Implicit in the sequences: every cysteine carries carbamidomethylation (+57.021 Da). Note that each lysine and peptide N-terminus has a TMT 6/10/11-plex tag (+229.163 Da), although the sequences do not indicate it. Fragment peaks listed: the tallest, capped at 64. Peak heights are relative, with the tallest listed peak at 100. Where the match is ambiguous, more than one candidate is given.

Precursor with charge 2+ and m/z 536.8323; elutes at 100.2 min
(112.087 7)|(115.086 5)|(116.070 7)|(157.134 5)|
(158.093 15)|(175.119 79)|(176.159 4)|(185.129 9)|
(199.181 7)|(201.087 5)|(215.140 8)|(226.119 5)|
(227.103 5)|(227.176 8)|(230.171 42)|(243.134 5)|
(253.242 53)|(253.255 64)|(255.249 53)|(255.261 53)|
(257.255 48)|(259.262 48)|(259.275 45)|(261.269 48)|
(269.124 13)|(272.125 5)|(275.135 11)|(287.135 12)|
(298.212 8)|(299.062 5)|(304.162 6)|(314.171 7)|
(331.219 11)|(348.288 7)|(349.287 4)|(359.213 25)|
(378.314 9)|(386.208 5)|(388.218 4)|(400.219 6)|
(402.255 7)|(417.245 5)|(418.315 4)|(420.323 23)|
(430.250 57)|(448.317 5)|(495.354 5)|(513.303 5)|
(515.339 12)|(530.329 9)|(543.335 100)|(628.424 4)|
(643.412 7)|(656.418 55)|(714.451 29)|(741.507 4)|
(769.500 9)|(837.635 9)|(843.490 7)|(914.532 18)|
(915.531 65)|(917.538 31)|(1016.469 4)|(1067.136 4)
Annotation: 543.335: b3, 175.119: y1, 430.250: b2, 656.418: b4, 230.171: intact tag, 714.451: y6, 359.213: b1, 158.093: y1-NH3, 287.135: y2-NH3, 515.339: a3, 331.219: a1, 769.500: b5, 530.329: y4, 298.212: internal-AIL, 643.412: y5, 112.087: imm. R-NH3, 402.255: a2, 400.219: y3-NH3, 304.162: y2, 513.303: y4-NH3, 417.245: y3, 628.424: a4, 741.507: a5
Call: EAILLER - 0.99
PTMs: only the fixed ones | Formula: C45[13C]4H86N11[15N]O14 | Monoisotopic mass: 1071.6491 Da | Precursor error: +0.9 ppm | Intensity explained: 41% | Bond coverage: 6 of 6 | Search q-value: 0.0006 | Protein match: ATP synthase F(0) complex subunit e, mitochondrial (MGAL_10B020123, A0A8B6H2X2) | Position in protein: 41-47 | Protein's organism: Mytilus galloprovincialis

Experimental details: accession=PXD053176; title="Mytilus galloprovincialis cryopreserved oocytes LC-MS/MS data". This sample is of Mytilus galloprovincialis origin. The study tests how two cryoprotectants, dimethyl sulfoxide and ethylene glycol, affect Mediterranean mussel oocytes, either alone with flash freezing or followed by monitored slow freezing, against seawater controls. Oocytes from four females were split into five treatments. The 20 samples were TMT-labelled and pooled, so each run holds a mix of conditions. Recorded for this sample: material: oocytes; multiplexed conditions: seawater control, DMSO 1.5 M, ethylene glycol 1.5 M, each cryoprotectant with flash freezing or monitored slow freezing; fraction: 2. The peptides come from proteins digested with trypsin. The instrument was LTQ Orbitrap Elite.